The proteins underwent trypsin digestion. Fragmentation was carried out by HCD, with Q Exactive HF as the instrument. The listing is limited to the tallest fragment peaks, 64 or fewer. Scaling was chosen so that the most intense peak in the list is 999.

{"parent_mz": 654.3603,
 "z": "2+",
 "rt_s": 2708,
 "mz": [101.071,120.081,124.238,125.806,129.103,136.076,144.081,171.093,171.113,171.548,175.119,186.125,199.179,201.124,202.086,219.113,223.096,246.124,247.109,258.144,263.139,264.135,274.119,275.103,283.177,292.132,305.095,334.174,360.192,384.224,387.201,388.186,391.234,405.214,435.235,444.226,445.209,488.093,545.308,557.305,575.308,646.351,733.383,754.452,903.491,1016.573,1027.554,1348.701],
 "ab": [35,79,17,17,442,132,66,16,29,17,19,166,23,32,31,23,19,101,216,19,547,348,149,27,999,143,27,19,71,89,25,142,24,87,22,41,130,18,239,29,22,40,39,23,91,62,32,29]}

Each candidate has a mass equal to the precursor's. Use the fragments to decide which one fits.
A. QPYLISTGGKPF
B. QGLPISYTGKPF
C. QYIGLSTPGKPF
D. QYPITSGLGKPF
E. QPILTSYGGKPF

C, namely QYIGLSTPGKPF. For the b and y ions, the match counts are 2 for A, 2 for B, 10 for C, 4 for D and 2 for E.

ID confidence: firm, 99%
Peaks accounted for: a1 at 101.071 | Imm-F at 120.081 | Imm-Y at 136.076 | internal IG at 171.113 | internal GK at 186.125 | internal LS at 201.124 | internal GLS at 258.144 | y2 at 263.139 | a2 at 264.135 | b2-H2O at 274.119 | b2-NH3 at 275.103 | internal PGK at 283.177 | b2 at 292.132 | internal YIG at 334.174 | internal TPGK at 384.224 | b3-H2O at 387.201 | b3-NH3 at 388.186 | y3 at 391.234 | b3 at 405.214 | b4-H2O at 444.226 | b4-NH3 at 445.209 | y5 at 545.308 | b5-H2O at 557.305 | b5 at 575.308 | y6 at 646.351 | y7 at 733.383 | y9 at 903.491 | y10 at 1016.573 | b10-H2O at 1027.554